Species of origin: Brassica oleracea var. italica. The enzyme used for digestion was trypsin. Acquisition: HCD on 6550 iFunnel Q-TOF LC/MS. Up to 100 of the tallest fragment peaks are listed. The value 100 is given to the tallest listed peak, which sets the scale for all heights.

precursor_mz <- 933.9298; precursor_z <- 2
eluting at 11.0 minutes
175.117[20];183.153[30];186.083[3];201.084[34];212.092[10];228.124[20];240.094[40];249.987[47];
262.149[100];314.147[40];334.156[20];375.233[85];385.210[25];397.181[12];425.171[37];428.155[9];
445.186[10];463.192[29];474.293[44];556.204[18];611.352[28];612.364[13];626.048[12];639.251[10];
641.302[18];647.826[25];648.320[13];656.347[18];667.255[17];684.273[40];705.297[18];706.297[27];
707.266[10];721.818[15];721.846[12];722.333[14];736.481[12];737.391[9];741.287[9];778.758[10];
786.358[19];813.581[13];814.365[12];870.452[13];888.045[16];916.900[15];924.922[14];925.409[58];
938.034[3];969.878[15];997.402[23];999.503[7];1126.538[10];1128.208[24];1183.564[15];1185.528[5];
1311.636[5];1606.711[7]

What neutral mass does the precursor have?
It comes to 1865.845 Da, via (m/z − 1.00728) × 2.

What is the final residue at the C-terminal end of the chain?
Arginine (R).

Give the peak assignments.
y1: 175.117
y2: 262.149
y3: 375.233
y4: 474.293
y5: 611.352
y7: 870.452
y10: 1183.564
y11: 1311.636
y12++: 721.846
b2: 240.094
b4: 425.171
b5: 556.204
b6: 684.273
b7: 741.287
b9: 997.402
y11-NH3++: 647.826
b6-NH3: 667.255
a4: 397.181
prec-H2O++: 924.922
prec-NH3++: 925.409
int QG: 186.083

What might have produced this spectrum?
[-17.0265]-QQGQMQGQQMQHVISR (confident, 99%)

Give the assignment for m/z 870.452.
Assignment for m/z 870.452: y7, i.e. the last 7 residues (MQHVISR), charge 1+.